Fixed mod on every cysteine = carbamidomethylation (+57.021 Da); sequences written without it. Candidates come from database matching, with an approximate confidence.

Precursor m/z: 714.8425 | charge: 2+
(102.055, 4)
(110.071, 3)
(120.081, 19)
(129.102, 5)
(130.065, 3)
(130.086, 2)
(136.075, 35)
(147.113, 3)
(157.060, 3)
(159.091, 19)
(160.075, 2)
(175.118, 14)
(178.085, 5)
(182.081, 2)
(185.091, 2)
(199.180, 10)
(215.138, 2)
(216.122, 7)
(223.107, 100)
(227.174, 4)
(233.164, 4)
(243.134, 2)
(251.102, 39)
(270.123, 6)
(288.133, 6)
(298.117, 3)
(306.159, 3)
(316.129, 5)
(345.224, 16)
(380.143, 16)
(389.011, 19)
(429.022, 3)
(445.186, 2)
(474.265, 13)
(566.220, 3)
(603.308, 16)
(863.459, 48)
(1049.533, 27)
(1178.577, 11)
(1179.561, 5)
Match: SYEWFLEEGLR, probability 99%
Modifications: none
Calculated monoisotopic mass: 1427.6721 Da
Precursor mass error: -1.2 ppm
Cleavages seen: 7 of 10
Neutral mass: 1427.670 Da
Stretches of unproven order: S1-Y2, F5-L6, G9-L10
Ion assignments: 102.06 imm E | 120.08 imm F | 136.08 imm Y | 159.09 imm W | 175.12 y1 | 215.14 int. LE-28 | 223.11 a2 | 243.13 int. LE | 251.10 b2 | 288.13 int. EW-28 | 298.12 int. EW-18 | 316.13 int. EW | 345.22 y3 | 380.14 b3 | 474.27 y4 | 566.22 b4 | 603.31 y5 | 863.46 y7 | 1049.53 y8 | 1178.58 y9

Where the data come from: Cleaved with trypsin. MS instrument: Q Exactive. Peaks come from MaxQuant's processed lists, in which most multiply charged fragments are given as 1+.